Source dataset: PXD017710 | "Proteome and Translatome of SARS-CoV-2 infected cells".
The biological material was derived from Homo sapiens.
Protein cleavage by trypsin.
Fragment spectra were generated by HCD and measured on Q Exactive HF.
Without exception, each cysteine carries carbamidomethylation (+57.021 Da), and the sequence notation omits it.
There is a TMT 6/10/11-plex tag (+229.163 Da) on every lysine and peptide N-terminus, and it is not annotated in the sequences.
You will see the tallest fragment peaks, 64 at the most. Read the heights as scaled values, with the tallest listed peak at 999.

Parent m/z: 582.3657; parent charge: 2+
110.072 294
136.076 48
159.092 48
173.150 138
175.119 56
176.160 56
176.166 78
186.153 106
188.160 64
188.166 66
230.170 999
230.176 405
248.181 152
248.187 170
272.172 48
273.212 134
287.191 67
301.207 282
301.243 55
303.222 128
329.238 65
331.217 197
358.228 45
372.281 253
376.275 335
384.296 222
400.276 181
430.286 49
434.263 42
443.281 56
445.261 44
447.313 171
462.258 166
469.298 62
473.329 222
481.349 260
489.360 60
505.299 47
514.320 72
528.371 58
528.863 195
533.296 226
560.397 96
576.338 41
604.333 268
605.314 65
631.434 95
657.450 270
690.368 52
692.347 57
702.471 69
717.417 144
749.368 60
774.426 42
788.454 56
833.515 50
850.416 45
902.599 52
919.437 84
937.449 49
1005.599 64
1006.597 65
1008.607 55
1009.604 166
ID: TMAALAK 99%
Modified residues: only the fixed ones | Molecular formula: C46[13C]8H96N10[15N]2O13S | Share of listed intensity explained: 38% | Bond coverage: 6 of 6 | From protein: cAMP-dependent protein kinase type I-alpha regulatory subunit (PRKAR1A, P10644) | Organism: Homo sapiens | Observed mass: 1162.717 Da
Annotation:
230.170,tag ion
303.222,a1
331.217,b1
376.275,y1
430.286,y2-NH3
434.263,a2
447.313,y2
462.258,b2
505.299,a3
533.296,b3
560.397,y3
576.338,a4
604.333,b4
631.434,y4
702.471,y5
717.417,b5
788.454,b6
833.515,y6